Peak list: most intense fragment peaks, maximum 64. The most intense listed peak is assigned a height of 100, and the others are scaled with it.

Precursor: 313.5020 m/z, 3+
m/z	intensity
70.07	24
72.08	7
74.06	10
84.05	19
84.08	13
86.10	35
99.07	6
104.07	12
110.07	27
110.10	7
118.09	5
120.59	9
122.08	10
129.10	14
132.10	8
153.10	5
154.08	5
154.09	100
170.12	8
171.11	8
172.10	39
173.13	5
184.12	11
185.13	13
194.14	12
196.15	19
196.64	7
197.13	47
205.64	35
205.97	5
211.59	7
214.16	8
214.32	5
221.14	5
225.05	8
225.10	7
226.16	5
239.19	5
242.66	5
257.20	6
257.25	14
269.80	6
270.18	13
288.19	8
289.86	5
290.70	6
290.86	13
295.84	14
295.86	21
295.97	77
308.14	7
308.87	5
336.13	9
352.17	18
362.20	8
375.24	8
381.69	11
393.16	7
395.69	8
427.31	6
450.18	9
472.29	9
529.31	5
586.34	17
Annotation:
ion	m/z
y1	132.10
y3	375.24
y4	472.29
y5	529.31
y6	586.34
y7(2+)	362.20
b3-17	336.13
b4-17	393.16
b5-17	450.18
b5-18(2+)	225.10
b7-17(2+)	352.17
b8-17(2+)	395.69
P immonium	70.07
Q-17 immonium	84.05
L/I immonium	86.10
H immonium	110.07
Rank 1: QSHGGPRSL
Certainty: very strong
Intensity explained: 24% | Bond coverage: 6 of 8 | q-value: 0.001 | Observed mass: 937.484 Da | Residues whose order the peaks leave open: Q1-S2, R7-S8

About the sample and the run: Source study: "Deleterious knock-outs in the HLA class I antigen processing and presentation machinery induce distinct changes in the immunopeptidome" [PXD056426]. The sample comes from Homo sapiens. Sample conditions: strain: HAP1; material: cultured cells; extract: HLA class I immunopeptides (W6/32 immunoprecipitation). The spectra come from peptides that were not subjected to protease digestion. Tandem mass spectra were obtained on Q Exactive HF by means of HCD fragmentation.